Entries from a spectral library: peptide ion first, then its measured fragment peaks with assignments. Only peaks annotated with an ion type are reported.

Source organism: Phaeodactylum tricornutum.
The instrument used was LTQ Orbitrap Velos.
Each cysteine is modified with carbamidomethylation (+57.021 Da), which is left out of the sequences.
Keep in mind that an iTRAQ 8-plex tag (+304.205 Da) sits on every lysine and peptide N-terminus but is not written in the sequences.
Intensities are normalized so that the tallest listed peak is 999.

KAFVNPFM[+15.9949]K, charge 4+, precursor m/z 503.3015
214.1186 29 = int. VN, 217.1335 98 = int. PF-CO, 245.1288 24 = int. PF, 267.6786 19 = y2-CH4SO++, 299.6780 13 = y2++, 361.1879 14 = int. FVN, 369.2543 87 = b1++, 373.2122 23 = y3++
389.7411 33 = y4-CH4SO++, 404.7745 232 = b2++, 421.7394 108 = y4++, 451.3145 145 = y1, 478.3086 372 = b3++, 487.3010 33 = p-CH4SO++++, 527.8436 230 = b4++, 534.3517 204 = y2-CH4SO
584.8646 999 = b5++, 598.3503 270 = y2, 633.3895 23 = b6++, 681.4216 41 = y3-CH4SO, 745.4186 42 = y3, 778.4687 17 = y4-CH4SO, 842.4719 17 = y4
Certainty: 0.99

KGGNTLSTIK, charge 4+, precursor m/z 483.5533
171.0764 32 = int. ST-H2O, 189.0868 31 = int. ST, 282.7040 43 = y2++, 305.2140 46 = intact tag, 369.2591 231 = b1++, 397.7715 41 = b2++, 426.2775 112 = b3++, 451.3156 999 = y1
524.8185 398 = b5-H2O++, 533.8242 838 = b5++, 564.3997 226 = y2, 581.3625 61 = b6-H2O++, 590.3665 247 = b6++, 624.8769 415 = b7-H2O++, 633.8813 157 = b7++, 665.4476 120 = y3
675.4004 263 = b8-H2O++, 684.4055 97 = b8++, 752.4796 290 = y4
Certainty: 0.99

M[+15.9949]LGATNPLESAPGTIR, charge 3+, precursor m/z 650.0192
175.1188 412 = y1, 183.1486 268 = int. PL-CO, 211.1426 178 = int. PL, 272.1670 119 = y5++, 452.2432 457 = b1, 543.3229 883 = y5, 565.3230 147 = b2, 614.3653 224 = y6
622.3571 262 = b3, 701.3899 446 = y7, 812.4277 190 = y8-H2O, 830.4333 837 = y8, 844.4728 262 = b6-CH4SO, 908.4698 999 = b6, 1040.5896 240 = y10
Certainty: 0.99

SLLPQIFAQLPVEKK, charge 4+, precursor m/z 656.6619
101.0706 41 = immonium Q, 191.1180 22 = int. FA-CO, 198.1239 34 = int. PQ-CO, 200.1028 54 = int. AQ, 219.1124 26 = int. FA, 226.1187 256 = int. PQ, 242.1498 21 = int. QI, 261.1595 31 = int. IF
305.2142 30 = intact tag, 339.2022 62 = int. LPQ, 347.1712 113 = int. FAQ, 392.2448 40 = b1, 403.5966 54 = y5+++, 442.3104 43 = y2++, 451.3151 86 = y1, 460.2558 30 = int. QIFA
477.3297 23 = a2, 486.2720 21 = int. PQIF, 487.3139 39 = b2-H2O, 505.3267 176 = b2, 506.8293 65 = y3++, 556.3663 60 = y4++, 590.4170 60 = a3, 604.8918 999 = y5++
618.4106 668 = b3, 661.4342 154 = y6++, 716.4584 34 = y7-H2O++, 716.9514 95 = y7-NH3++, 725.4633 86 = y7++, 760.9825 187 = y8++, 834.5155 198 = y9++, 843.5215 472 = b5
891.0588 36 = y10++, 891.5579 64 = y10++ M+1, 928.6072 22 = a6, 956.6060 189 = b6, 1103.6763 41 = b7, 1174.7126 44 = b8, 1208.7760 122 = y5, 1302.7692 39 = b9
Certainty: 0.99

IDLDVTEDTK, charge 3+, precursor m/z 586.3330
102.0546 126 = immonium E, 305.2159 117 = intact tag, 418.2915 288 = b1, 451.3157 706 = y1, 533.3193 279 = b2, 552.3652 222 = y2, 646.4064 169 = b3, 649.3782 104 = y3-H2O
667.3896 378 = y3, 761.4306 999 = b4, 778.4144 151 = y4-H2O, 860.4996 233 = b5, 943.5424 128 = b6-H2O
Certainty: 0.99

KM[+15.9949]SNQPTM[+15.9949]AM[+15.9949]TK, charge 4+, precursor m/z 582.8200
341.1974 91 = y3-H2O++, 369.2603 80 = b1++, 442.7751 94 = b2++, 451.3156 247 = y1, 543.3109 184 = b4++, 552.3621 467 = y2, 566.8152 183 = p-CH4SO++++, 567.0642 165 = p-CH4SO++++ M+1
578.3140 51 = p-H2O++++, 607.3405 999 = b5++, 635.4002 113 = y3-CH4SO, 697.3853 245 = b7-H2O++, 699.3976 143 = y3, 706.3936 197 = b7++, 770.4357 179 = y4, 770.9035 69 = b8-H2O++
779.9094 205 = b8++, 815.4280 162 = b9++, 853.4601 64 = y5-CH4SO, 917.4712 51 = y5
Certainty: 0.99